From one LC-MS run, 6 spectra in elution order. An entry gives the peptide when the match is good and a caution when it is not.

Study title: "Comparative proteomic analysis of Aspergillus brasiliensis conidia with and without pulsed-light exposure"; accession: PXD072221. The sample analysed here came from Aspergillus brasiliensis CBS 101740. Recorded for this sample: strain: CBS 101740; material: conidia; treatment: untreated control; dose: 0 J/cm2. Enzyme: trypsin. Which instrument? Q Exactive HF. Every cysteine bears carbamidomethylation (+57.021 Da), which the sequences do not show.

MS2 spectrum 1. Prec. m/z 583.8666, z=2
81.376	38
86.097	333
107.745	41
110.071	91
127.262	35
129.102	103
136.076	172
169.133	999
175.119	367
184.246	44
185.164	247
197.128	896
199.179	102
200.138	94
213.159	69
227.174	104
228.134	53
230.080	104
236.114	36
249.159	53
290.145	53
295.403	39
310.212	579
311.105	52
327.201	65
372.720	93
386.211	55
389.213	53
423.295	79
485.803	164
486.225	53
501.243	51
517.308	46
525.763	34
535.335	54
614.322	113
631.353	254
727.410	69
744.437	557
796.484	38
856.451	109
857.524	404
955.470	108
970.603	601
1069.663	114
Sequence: PVLIINKVDR (prob. 0.99)
Bond coverage: 9 of 9
Organism: Aspergillus brasiliensis
Order taken from the database: none
Fragment annotation:
mz,ion
175.119,y1
290.145,y2
389.213,y3
517.308,y4
631.353,y5
744.437,y6
372.720,y6 2+
857.524,y7
970.603,y8
485.803,y8 2+
1069.663,y9
535.335,y9 2+
197.128,b2
310.212,b3
423.295,b4
614.322,y5-NH3
727.410,y6-NH3
169.133,a2
185.164,internal-VL-CO
199.179,internal-LI-CO
200.138,internal-IN-CO
213.159,internal-VL
227.174,internal-LI
228.134,internal-IN
86.097,imm L/I

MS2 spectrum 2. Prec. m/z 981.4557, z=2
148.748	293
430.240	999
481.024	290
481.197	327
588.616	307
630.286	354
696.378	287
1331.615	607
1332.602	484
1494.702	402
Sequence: TVEHYGVTDIDWDPTGR at M+1 (prob. 0.60)
Fragment annotation:
mz,ion
430.240,y4
1331.615,y12
1494.702,y13
630.286,b5

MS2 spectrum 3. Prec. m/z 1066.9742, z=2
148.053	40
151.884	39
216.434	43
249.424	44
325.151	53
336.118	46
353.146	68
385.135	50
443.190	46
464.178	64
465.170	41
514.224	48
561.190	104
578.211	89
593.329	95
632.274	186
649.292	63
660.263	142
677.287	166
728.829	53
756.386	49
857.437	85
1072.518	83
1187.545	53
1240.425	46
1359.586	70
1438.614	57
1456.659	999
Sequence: unidentified

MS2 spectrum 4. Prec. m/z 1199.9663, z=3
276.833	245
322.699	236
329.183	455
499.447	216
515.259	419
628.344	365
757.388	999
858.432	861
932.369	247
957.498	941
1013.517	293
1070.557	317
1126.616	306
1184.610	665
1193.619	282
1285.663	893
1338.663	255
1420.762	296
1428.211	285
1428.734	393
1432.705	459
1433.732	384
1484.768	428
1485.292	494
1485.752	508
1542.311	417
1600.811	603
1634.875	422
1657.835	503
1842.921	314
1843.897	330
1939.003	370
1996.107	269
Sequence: SLQWLLESGRKENVLANGPAFTNLVTPENLER at M+2 (prob. 0.80) or SLQWLLESGRKENVLAN[Deamidated]GPAFTNLVTPENLER at M+1 (prob. 0.05)
Organism: Aspergillus brasiliensis
Fragment annotation under the best match:
mz,ion
757.388,y6
858.432,y7
1070.557,y9
1184.610,y10
1285.663,y11
1432.705,y12
1600.811,y14
1657.835,y15
1842.921,y17
1428.211,y26 2+
1484.768,y27 2+
329.183,b3
515.259,b4
628.344,b5
957.498,b8
1939.003,b17
1485.752,y13-H2O
1193.619,parent-NH3 3+

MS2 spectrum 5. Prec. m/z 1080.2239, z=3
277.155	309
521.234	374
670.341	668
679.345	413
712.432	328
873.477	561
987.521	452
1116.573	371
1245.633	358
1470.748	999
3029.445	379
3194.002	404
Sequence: KGQVLSVSVDENTIVQYLM[Oxidation]ENPAMSGLAVK at M+2 (prob. 0.60)
Fragment annotation:
mz,ion
873.477,y9
987.521,y10
1116.573,y11
712.432,b7
679.345,b13 2+
670.341,b13-H2O 2+
277.155,internal-YL

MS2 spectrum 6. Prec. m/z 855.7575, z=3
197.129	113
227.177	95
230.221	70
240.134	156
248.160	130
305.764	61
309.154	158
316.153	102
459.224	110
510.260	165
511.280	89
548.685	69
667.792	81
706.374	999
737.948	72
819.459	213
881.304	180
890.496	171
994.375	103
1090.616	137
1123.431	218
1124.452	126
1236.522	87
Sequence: ILEDLEDIEIPAASLAIPVFDTK and an iron(III) ion in place of three protons (+52.911 Da), position not fixed by the fragments (prob. 0.90)
Organism: Aspergillus brasiliensis
Fragment annotation:
mz,ion
248.160,y2
510.260,y4
706.374,y6
819.459,y7
890.496,y8
1090.616,y10
227.177,b2
881.304,b7
994.375,b8
1123.431,b9
1236.522,b10
197.129,internal-PV
240.134,internal-PAA
459.224,internal-PVFD